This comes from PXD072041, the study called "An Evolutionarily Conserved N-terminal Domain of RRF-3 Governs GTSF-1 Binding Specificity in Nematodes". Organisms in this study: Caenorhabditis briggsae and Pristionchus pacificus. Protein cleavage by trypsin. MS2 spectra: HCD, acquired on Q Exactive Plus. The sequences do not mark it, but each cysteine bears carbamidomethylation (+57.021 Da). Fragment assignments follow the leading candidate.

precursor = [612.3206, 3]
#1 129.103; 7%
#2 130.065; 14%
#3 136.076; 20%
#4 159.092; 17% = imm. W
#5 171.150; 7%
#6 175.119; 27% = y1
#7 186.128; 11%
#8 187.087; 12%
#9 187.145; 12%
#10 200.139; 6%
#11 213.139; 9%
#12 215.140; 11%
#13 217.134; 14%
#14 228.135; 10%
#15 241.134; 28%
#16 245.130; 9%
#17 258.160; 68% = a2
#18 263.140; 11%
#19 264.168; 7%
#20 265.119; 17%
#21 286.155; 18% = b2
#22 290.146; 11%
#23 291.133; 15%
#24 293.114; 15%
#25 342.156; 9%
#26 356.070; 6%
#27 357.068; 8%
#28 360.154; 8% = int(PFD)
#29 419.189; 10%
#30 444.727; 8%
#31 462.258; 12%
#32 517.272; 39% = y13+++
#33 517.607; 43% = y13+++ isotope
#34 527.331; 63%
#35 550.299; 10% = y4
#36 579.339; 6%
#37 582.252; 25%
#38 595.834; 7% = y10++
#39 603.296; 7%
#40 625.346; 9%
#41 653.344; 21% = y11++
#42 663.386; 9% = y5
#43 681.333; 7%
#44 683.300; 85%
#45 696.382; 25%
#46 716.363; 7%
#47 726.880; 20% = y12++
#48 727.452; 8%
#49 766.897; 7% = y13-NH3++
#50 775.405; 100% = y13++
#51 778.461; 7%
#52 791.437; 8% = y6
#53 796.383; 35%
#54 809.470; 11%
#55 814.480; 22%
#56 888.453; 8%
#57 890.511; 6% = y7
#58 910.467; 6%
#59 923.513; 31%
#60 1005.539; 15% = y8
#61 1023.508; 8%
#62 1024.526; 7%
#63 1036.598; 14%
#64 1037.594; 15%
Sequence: WVPFDGKDVQLEFVR (99%)
PTMs: none; Elemental formula: C87H127N21O23; Theoretical neutral mass: 1833.9414 Da; Error: -0.8 ppm; Intensity explained: 37%; Protein: Dolichyl-diphosphooligosaccharide--protein glycosyltransferase 48 kDa subunit (WBGene00112368, A0A2A6D3I9); Residues: 1028-1042; Organism: Pristionchus pacificus
Probably co-isolated: FGHLGIAINLITYEDR, charge 3, m/z 611.33; its peaks: 290.146 -> y2, 342.156 -> b3, 419.189 -> y3, 582.252 -> y4, 625.346 -> b6, 683.300 -> y5, 696.382 -> b7, 796.383 -> y6, 809.470 -> b8, 923.513 -> b9, 1023.508 -> y8, 1036.598 -> b10